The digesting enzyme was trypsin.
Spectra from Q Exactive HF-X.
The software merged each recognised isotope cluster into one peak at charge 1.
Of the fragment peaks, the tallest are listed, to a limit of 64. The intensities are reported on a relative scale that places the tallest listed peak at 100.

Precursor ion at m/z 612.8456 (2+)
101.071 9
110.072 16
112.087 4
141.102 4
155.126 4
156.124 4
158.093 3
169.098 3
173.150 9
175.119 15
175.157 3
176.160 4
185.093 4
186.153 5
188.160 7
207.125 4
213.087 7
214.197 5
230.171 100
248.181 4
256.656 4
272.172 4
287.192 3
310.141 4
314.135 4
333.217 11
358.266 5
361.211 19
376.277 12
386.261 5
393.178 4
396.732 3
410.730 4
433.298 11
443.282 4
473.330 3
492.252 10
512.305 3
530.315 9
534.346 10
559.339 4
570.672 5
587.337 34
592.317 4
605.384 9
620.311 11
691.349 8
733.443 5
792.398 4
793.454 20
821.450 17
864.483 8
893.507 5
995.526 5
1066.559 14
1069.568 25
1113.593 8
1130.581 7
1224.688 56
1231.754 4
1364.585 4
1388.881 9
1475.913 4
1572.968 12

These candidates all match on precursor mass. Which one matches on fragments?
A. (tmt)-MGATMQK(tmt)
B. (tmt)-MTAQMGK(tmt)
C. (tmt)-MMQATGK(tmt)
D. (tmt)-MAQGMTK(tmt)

The answer is C.

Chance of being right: 99%
Peak assignments: 101.071 -> imm Q; 230.171 -> intact tag; 333.217 -> a1; 358.266 -> y1-18; 361.211 -> b1; 376.277 -> y1; 433.298 -> y2; 492.252 -> b2; 534.346 -> y3; 592.317 -> a3; 605.384 -> y4; 620.311 -> b3; 691.349 -> b4; 733.443 -> y5; 792.398 -> b5; 864.483 -> y6; 1224.688 -> parent